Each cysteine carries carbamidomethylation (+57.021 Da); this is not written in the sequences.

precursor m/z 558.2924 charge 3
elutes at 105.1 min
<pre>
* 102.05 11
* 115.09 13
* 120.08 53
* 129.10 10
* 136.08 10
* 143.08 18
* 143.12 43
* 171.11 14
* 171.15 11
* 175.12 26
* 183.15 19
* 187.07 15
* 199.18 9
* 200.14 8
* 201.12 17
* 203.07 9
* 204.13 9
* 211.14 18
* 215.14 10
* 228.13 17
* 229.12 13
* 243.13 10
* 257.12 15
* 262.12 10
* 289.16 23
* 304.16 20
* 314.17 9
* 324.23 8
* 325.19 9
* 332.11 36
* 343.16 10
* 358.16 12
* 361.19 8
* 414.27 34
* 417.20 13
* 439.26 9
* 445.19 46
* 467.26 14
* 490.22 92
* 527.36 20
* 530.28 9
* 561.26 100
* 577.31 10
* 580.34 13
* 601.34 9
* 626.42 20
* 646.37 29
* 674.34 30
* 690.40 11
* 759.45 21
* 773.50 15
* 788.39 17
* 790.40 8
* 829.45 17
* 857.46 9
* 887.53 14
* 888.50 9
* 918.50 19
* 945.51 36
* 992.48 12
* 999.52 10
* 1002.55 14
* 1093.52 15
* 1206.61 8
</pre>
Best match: AANPLITGFNLAGEER
How sure: very high, 99%
Modified residues: none
Formula: C73H117N21O24
Matched intensity: 41%
Backbone bonds with an ion: 11 of 15
Fragment matches:
561.26	y5
490.22	y4
120.08	immonium F
674.34	y6
175.12	y1
304.16	y2
143.08	b2
788.39	y7
1093.52	y10
257.12	b3
467.26	b5
115.09	a2
580.34	b6
992.48	y9
102.05	immonium E
999.52	b10
325.19	internal NPL
439.26	a5
324.23	internal PLI
1206.61	y11
Further peaks fit a co-eluting peptide: GIGEITALWR, 2+, precursor 558.32. Ions: b2 171.11, b3 228.13, y5 646.37, y6 759.45, y8 945.51

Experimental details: Proteins were digested with trypsin. The mass spectrometer used was Orbitrap Exploris 480, with HCD as the fragmentation method.